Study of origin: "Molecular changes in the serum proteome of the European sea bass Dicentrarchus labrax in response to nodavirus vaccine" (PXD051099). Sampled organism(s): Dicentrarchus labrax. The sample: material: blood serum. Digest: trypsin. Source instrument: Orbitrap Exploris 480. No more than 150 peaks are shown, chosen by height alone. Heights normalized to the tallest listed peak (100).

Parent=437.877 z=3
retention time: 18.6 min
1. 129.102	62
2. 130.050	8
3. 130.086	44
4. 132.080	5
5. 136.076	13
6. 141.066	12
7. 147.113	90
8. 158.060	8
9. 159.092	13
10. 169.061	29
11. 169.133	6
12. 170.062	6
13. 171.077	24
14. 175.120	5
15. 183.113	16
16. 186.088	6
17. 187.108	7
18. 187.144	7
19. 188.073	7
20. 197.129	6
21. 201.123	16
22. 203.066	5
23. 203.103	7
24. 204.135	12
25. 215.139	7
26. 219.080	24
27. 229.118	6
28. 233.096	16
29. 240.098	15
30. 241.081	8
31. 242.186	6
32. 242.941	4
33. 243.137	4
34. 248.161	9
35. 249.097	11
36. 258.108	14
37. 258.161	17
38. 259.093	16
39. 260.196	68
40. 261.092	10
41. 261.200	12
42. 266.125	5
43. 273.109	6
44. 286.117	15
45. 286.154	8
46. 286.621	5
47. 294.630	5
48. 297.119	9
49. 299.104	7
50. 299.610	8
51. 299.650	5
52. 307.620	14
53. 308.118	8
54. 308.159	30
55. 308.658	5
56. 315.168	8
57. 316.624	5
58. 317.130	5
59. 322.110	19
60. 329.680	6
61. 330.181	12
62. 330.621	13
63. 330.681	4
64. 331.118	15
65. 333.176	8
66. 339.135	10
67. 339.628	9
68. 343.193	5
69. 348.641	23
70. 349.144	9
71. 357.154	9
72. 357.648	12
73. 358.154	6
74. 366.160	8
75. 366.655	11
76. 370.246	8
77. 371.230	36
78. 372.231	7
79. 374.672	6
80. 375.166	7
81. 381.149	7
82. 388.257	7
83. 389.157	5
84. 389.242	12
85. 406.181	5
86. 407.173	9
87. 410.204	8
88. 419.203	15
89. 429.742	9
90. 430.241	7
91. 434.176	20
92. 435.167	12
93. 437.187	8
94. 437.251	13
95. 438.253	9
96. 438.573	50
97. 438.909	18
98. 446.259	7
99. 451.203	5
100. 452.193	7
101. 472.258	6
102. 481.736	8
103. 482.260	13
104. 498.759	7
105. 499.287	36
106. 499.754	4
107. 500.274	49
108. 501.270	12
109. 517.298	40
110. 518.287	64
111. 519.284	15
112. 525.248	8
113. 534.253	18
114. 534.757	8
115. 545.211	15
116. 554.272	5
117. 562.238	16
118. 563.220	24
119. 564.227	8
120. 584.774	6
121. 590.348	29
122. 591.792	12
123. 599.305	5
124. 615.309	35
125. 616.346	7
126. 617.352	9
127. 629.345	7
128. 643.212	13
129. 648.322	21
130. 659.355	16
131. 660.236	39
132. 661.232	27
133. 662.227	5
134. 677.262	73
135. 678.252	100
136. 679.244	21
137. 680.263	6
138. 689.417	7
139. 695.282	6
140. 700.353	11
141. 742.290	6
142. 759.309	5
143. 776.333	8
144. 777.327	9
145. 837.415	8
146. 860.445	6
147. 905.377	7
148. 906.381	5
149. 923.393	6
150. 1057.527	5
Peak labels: 147.113 (y(1)), 260.196 (y(2)), 389.242 (y(3)), 518.287 (y(4)), 617.352 (y(5)), 860.445 (y(7)), 591.792 (y(10)^2), 452.193 (b(4)), 695.282 (b(6)), 923.393 (b(8)), 129.102 (y(1)-18), 130.086 (y(1)-17), 242.186 (y(2)-18), 371.230 (y(3)-18), 500.274 (y(4)-18), 554.272 (y(9)-18^2), 169.061 (b(2)-18), 297.119 (b(3)-18), 434.176 (b(4)-18), 435.167 (b(4)-17), 562.238 (b(5)-18), 563.220 (b(5)-17), 677.262 (b(6)-18), 678.252 (b(6)-17), 339.135 (b(6)-18^2), 339.628 (b(6)-17^2), 776.333 (b(7)-18), 777.327 (b(7)-17), 389.157 (b(7)-17^2), 905.377 (b(8)-18), 261.200 (y(2)+i), 372.231 (y(3)-18+i), 564.227 (b(5)-17+i), 906.381 (b(8)-18+i)
Sequence: EGQHQDVEQ(deam)LK [fairly high, 85%]; else something else [very low, 15%]
Formula: C54H86N16O22
Monoisotopic mass: 1310.6103 Da
Cleavages seen: 7 of 10
Observed mass: 1310.609 Da
Residues whose order the peaks leave open: G2-H4, Q5-D6